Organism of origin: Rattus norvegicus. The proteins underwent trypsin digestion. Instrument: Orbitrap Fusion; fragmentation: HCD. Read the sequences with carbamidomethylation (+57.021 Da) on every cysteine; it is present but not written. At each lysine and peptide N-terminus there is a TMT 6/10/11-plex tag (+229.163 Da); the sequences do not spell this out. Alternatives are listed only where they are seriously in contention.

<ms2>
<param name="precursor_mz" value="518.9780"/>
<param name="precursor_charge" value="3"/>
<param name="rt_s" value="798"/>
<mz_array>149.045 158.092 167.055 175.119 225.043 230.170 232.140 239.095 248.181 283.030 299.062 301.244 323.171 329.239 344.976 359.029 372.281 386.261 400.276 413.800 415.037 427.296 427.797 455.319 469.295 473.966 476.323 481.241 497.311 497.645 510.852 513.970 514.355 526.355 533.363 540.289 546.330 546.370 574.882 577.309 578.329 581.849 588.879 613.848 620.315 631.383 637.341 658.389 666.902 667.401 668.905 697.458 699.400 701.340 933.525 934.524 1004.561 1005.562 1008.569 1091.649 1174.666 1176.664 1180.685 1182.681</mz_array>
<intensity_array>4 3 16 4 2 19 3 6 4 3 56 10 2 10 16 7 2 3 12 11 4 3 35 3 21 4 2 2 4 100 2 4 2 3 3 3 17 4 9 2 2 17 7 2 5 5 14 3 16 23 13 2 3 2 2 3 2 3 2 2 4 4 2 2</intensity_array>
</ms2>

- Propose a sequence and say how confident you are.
  VAPKPPQM[Oxidation]GR (almost certain)

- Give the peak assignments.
  158.092 = y1-NH3, 175.119 = y1, 230.170 = cleaved tag, 232.140 = y2, 301.244 = a1, 329.239 = b1, 372.281 = a2, 400.276 = b2, 427.797 = b4++, 476.323 = b5++, 497.645 = parent-CH4SO+++, 540.289 = y5-CH4SO, 546.330 = y8-CH4SO++, 578.329 = y8++, 581.849 = y9-CH4SO++, 588.879 = b7++, 613.848 = y9++, 637.341 = y6-CH4SO, 701.340 = y6, 1091.649 = y8-CH4SO

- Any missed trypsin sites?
  Zero.

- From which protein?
  Stromal interaction molecule 1 (Stim1, P84903), residues 533 to 542 (other genes whose proteins hold it: 1).

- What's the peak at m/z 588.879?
  m/z: 588.879 | Ion: b7++ | Description: the first 7 residues (VAPKPPQ), charge 2+

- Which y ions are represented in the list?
  y1, y2, y6, y8 and y9.